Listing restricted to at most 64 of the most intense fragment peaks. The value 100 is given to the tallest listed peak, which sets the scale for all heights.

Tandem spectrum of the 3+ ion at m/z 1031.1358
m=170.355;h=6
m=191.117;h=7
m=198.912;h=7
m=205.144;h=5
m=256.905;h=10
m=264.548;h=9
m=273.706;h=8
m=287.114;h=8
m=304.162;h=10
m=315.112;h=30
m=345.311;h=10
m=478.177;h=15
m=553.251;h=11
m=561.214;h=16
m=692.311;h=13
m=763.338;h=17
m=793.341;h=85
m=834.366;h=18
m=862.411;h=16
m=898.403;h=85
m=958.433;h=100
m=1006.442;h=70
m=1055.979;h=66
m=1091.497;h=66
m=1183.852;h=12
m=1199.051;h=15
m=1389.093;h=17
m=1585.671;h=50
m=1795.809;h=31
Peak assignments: 304.162 y2 | 834.366 y6 | 1585.671 y12 | 793.341 y12++ | 1795.809 y14 | 898.403 y14++ | 1006.442 y16++ | 1055.979 y17++ | 1091.497 y18++ | 958.433 y24+++ | 191.117 a2 | 315.112 int(PGC[Carbamidomethyl]) | 478.177 int(PGC[Carbamidomethyl]Y) | 692.311 int(PGC[Carbamidomethyl]YTL)
Rank 1: FAPGC[Carbamidomethyl]YTLAVSEPLPEEMQHLC[Carbamidomethyl]QEER (90%)
Modified residues: carbamidomethylation on C5 and carbamidomethylation on C22
Source protein: Transcription elongation factor SPT4 homolog 2 (At5g63670, Q94C60)
Position in protein: 82-107
Precursor neutral mass: 3090.386 Da
Order taken from the database: F1-A2, P3-L8, S11-E12, P13-L14, P15-H20, L21-E24, E25-R26

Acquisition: In terms of species, the sample is from Arabidopsis thaliana. Cleaved with trypsin.